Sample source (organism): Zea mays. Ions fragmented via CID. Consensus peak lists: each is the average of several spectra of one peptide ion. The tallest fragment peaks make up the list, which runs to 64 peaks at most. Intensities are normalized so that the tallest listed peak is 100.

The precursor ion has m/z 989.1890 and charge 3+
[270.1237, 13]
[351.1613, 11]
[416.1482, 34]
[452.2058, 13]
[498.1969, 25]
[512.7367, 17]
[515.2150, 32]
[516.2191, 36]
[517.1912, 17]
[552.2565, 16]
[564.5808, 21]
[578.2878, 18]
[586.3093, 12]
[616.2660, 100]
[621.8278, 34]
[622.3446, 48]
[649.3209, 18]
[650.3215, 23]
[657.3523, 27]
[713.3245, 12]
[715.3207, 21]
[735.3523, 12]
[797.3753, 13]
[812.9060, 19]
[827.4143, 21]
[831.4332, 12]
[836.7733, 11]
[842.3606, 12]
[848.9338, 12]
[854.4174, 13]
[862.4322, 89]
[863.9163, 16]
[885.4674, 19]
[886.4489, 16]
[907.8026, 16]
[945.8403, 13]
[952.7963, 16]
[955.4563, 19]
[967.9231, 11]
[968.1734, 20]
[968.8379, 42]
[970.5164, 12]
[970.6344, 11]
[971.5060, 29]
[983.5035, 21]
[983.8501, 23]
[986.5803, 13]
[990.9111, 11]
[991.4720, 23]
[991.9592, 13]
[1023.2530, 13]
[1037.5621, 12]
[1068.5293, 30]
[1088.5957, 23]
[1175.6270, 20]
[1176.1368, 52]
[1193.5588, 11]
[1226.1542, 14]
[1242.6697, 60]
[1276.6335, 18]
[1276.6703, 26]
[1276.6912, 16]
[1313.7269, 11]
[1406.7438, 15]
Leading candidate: GPNM(ox)VTPEILKPDMIAPGVNILASWTGK
Confidence in the match: high, 90%
Chemical formula: C133H217N33O39S2; Order not fixed by the main ion series: G1-M4, P12-I15, P17-G18, V19-L22, S24-K28
Interpreted peaks: [(416.15, "b4"), (498.20, "b5-NH3"), (515.22, "b5"), (578.29, "y5"), (616.27, "b6"), (621.83, "y12++"), (649.32, "y6"), (657.35, "y13++"), (713.32, "b7"), (842.36, "b8"), (862.43, "b16++"), (885.47, "y17++"), (955.46, "b9"), (971.51, "y9-H2O"), (983.50, "precursor-NH3+++"), (983.85, "precursor-NH3+++ isotope"), (1068.53, "b10"), (1088.60, "y10"), (1175.63, "y22++"), (1176.14, "y22++ isotope"), (1226.15, "y23++"), (1242.67, "y12"), (1276.67, "b12-NH3"), (1313.73, "y13")]